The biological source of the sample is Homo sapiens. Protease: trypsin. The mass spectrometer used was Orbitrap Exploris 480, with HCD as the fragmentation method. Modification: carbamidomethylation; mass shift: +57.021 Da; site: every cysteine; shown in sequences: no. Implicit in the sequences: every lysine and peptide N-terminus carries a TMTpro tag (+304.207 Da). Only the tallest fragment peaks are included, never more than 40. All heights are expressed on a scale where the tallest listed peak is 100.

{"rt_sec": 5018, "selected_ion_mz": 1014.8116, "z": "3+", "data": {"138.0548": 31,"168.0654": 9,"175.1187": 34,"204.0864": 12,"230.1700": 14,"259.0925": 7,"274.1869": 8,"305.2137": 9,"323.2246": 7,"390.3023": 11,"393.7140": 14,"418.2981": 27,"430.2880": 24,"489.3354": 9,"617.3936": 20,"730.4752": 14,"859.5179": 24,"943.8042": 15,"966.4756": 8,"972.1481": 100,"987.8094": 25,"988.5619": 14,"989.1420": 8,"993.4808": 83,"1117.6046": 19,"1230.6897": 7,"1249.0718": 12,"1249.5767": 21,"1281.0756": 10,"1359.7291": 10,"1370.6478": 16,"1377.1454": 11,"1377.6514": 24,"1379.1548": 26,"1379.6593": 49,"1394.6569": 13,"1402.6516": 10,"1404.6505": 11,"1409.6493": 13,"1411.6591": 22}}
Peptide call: IAQLEEELEEEQGNM[+15.9949]EAM[+15.9949]SDRVR
How sure: very high, 99%
Other contenders: none close
Formula: C117[13C]7H205N33[15N]2O49S2
Monoisotopic mass: 3041.4242 Da
Bond coverage: 12 of 22
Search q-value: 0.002
Protein match: Myosin-11 (MYH11, P35749)
Protein positions: 1738-1760
Organism: Homo sapiens
Neutral mass: 3041.413 Da
Residues whose order the peaks leave open: E10-D20
Fragment ions:
175.1187 y1
274.1869 y2
305.2137 intact tag
390.3023 a1
418.2981 b1
430.2880 y3
489.3354 b2
617.3936 b3
730.4752 b4
859.5179 b5
988.5619 b6
993.4808 parent-CH4SO³⁺
1117.6046 b7
1230.6897 b8
1359.7291 b9